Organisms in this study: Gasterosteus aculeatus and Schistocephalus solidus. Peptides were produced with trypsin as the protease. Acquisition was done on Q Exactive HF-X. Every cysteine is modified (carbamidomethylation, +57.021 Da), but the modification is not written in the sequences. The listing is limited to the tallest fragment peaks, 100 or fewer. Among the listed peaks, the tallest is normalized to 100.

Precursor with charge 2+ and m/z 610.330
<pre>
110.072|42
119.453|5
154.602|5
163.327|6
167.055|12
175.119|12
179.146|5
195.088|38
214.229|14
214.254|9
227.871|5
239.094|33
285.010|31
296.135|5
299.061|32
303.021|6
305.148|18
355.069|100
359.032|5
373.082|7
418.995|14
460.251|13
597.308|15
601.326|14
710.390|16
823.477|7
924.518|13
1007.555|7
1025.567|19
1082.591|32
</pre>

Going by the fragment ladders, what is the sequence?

Precursor at m/z 610.330 and 2+, hence neutral mass 1218.645 Da.

We read the y series from the C-terminus, starting from water plus a proton (19.018):
y1 175.119: +156.101 = R
y 460.251: +285.132 = perhaps E + R, or V + W (order unknown)
y 597.308: +137.057 = H
y 710.390: +113.082 = L/I
y 823.477: +113.087 = L/I
y 924.518: +101.041 = T
y 1025.567: +101.049 = T
y 1082.591: +57.024 = G
Final y -> MH+: 137.06 = H

The b series is read from the N-terminus and starts from a proton (1.007):
b2 195.088: +194.081 = perhaps G + H (order unknown)
b3 296.135: +101.047 = T

Putting the steps together: HGTTLLH[285.132]R. This is not a full sequence. L is written for L/I.

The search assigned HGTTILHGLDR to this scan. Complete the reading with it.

285.132 = GLD (calculated 285.132)
The peptide's calculated mass is 1218.647 Da.

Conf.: confident, 99%
Peak identities:
175.119 y1
460.251 y4
597.308 y5
710.390 y6
823.477 y7
924.518 y8
1025.567 y9
1082.591 y10
195.088 b2
296.135 b3
1007.555 y9-H2O
601.326 prec-H2O²⁺
110.072 Imm-H